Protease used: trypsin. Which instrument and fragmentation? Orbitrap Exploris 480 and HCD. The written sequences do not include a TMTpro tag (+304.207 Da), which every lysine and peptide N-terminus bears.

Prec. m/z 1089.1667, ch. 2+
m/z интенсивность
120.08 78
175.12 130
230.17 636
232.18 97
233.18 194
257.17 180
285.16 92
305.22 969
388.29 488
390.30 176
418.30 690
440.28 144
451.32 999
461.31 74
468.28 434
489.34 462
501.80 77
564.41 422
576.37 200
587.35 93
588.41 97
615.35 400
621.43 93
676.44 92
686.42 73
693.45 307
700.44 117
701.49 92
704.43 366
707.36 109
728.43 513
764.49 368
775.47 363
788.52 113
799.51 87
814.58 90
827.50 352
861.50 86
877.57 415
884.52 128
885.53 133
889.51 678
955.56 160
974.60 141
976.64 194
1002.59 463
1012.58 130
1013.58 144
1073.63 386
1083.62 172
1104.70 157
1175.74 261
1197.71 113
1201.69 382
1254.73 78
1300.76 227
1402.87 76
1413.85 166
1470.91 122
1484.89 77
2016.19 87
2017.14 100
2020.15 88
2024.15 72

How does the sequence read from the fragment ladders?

The precursor ion at m/z 1089.1667 carries charge 2+, so its neutral mass is 2176.319 Da.

The y ions, taken from the C-terminus, build up from water plus a proton (19.018):
y1 451.32: +432.30 = K(+304.21)
y2 564.41: +113.09 = L/I
y3 693.45: +129.04 = E
y4 764.49: +71.04 = A
y5 877.57: +113.08 = L/I
y6 976.64: +99.07 = V
y7 1104.70: +128.06 = Q
y8 1175.74: +71.04 = A
y10 1402.87: +227.13 = tentatively A + R, or L/I + N, or Q + V, order unknown
Last y ion to whole peptide (MH+): 774.46 = an unassigned stretch

b ladder (N-terminus first), start = proton (1.007):
b1 418.30: +417.29 = L/I with the terminal +304.21
b2 489.34: +71.04 = A
b3 576.37: +87.03 = S
b4 704.43: +128.06 = Q
b5 775.47: +71.04 = A
b6 889.51: +114.04 = N
b7 1002.59: +113.08 = L/I
b8 1073.63: +71.04 = A
b9 1201.69: +128.06 = Q
b10 1300.76: +99.07 = V
b11 1413.85: +113.09 = L/I
b12 1484.89: +71.04 = A
From the final b ion to the full peptide (MH+, water subtracted): 674.43 = an unassigned stretch

With a calculated mass of 2176.308 Da, LASQANIAQVLAELK is the matched peptide. Note that the steps do not separate L from I.

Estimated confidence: 99%
Explained peaks: tag ion 305.22; a1 390.30; b1 418.30; y1 451.32; b2 489.34; y2 564.41; b3 576.37; a4 676.44; b4-H2O 686.42; y3 693.45; b4 704.43; y4 764.49; b5 775.47; y5 877.57; b6 889.51; a7 974.60; y6 976.64; b7 1002.59; b8 1073.63; y7 1104.70; y8 1175.74; b9 1201.69; b10 1300.76; y10 1402.87; b11 1413.85; b12 1484.89